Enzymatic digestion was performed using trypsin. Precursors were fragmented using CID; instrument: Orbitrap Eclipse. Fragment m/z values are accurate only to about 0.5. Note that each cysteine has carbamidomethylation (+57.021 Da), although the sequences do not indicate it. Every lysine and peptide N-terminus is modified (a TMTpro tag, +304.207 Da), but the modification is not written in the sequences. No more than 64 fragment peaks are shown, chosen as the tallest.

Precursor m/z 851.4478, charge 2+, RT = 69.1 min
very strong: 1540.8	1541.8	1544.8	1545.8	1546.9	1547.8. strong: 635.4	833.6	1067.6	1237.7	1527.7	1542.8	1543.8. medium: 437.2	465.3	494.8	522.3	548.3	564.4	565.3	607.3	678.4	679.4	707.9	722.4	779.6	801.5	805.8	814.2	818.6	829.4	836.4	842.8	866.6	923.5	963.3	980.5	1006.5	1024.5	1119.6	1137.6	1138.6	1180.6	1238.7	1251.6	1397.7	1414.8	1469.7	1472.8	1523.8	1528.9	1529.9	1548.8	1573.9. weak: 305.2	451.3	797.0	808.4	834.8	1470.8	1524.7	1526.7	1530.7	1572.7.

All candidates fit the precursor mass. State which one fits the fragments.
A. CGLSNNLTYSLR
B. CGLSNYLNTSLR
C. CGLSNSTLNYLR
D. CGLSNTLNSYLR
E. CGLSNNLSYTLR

Selected: C, CGLSNSTLNYLR.

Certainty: very high, 99%
Peak annotations: a1 at 437.2 | y3 at 451.3 | b1 at 465.3 | b2 at 522.3 | y4-NH3 at 548.3 | y4 at 565.3 | a3 at 607.3 | b3 at 635.4 | y5 at 678.4 | b4 at 722.4 | y6 at 779.6 | a5 at 808.4 | b5 at 836.4 | parent-H2O++ at 842.8 | y7 at 866.6 | b6 at 923.5 | y8 at 980.5 | b7-H2O at 1006.5 | b7 at 1024.5 | y9 at 1067.6 | b8-H2O at 1119.6 | b8 at 1137.6 | b8 13C at 1138.6 | y10 at 1180.6 | y11 at 1237.7 | y11 13C at 1238.7 | b9 at 1251.6 | b10-NH3 at 1397.7 | b10 at 1414.8 | b11 at 1527.7 | b11 13C at 1528.9